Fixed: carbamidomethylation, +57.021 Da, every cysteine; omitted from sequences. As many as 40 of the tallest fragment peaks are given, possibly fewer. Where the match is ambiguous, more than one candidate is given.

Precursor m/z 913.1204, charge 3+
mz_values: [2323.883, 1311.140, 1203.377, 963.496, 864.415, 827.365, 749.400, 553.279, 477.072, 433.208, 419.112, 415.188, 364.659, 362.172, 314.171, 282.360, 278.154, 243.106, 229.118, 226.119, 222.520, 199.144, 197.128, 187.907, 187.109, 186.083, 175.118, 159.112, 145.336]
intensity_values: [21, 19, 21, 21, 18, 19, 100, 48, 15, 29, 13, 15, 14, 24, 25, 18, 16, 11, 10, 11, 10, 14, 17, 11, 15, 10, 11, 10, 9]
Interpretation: VVDVFAMPQSGTGVSVEAVDPVFQMK (90%)
Modified residues: none; Monoisotopic mass: 2736.3503 Da; Mass error: -4.0 ppm; Bonds covered: 6 of 25; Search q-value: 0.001; Protein match: MPN domain-containing protein (MMYC01_202404, A0A175W8R6); Taxon: Madurella mycetomatis; Precursor neutral mass: 2736.339 Da
Explained peaks:
| m/z | ion |
|---|---|
| 159.112 | internal VS-28 |
| 187.109 | internal VS |
| 197.128 | internal PV |
| 199.144 | b2 |
| 226.119 | internal PQ |
| 229.118 | internal VE |
| 278.154 | y2 |
| 314.171 | b3 |
| 362.172 | internal DVF |
| 433.208 | internal DVFA |
| 553.279 | y4 |
| 749.400 | y6 |
| 963.496 | y8 |
| 1311.140 | y25-17(2+) |

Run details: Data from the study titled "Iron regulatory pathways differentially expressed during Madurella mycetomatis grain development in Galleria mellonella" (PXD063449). The sample under study is from Madurella mycetomatis. Mycelia grown 7 days in iron-deplete medium, ground in liquid nitrogen, SDS lysis, FASP tryptic digest; 250 ng peptides on Dionex RSLCnano with Q Exactive, 2 h 13 min gradient, Top15 DDA; Proteome Discoverer search. Conditions of this sample: strain: MM55; material: mycelia; treatment: iron limitation; time: 7 days; medium: iron-deplete yeast nitrogen base with glucose and glutamine, pH 6.5; extract: SDS lysate, FASP tryptic digest. The proteins were cleaved with trypsin. The spectra come from Q Exactive, and fragmentation was by HCD.